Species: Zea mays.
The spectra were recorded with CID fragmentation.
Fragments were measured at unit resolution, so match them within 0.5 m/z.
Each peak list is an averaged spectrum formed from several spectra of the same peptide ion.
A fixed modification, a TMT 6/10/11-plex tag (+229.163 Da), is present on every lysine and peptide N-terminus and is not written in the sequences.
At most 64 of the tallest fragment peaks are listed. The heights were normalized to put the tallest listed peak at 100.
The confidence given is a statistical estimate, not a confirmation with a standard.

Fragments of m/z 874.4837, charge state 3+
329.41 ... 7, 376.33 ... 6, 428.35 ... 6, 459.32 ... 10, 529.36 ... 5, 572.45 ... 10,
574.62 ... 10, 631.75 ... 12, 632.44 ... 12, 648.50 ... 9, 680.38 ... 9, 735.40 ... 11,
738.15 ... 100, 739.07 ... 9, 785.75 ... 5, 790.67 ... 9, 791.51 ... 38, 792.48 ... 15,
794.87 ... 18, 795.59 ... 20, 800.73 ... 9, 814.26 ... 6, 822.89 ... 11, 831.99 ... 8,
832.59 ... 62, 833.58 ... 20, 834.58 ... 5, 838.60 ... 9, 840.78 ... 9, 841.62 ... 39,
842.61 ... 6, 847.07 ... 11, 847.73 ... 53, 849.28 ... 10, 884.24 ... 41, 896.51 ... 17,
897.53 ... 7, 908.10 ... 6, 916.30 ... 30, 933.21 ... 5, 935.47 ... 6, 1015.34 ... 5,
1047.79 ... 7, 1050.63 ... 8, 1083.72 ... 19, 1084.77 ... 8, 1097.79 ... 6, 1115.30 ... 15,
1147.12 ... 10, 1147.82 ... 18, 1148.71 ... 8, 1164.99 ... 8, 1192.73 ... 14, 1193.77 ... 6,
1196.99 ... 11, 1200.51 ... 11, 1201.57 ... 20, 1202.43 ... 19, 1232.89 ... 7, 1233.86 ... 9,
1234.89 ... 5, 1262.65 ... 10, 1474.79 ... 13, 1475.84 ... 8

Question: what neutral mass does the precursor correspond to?
In daltons, 2620.429, from (m/z − 1.00728) × 3.

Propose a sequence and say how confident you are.
1) VVTFDKNPDNHPYLM[Oxidation]K (prob. 0.99)

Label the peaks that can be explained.
y1 376.33, y5 896.51, y11++ 916.30, y14++ 1097.79, y15++ 1147.12, b1 329.41, b2 428.35, b3 529.36, b5 791.51, b9 1474.79, b9++ 738.15, b10++ 794.87, a4 648.50, y8++ or b7++ 631.75, y9++ or b8++ 680.38, y8 or b7 1262.65, b5 iso1 792.48, y5 iso1 897.53, b9 iso1 1475.84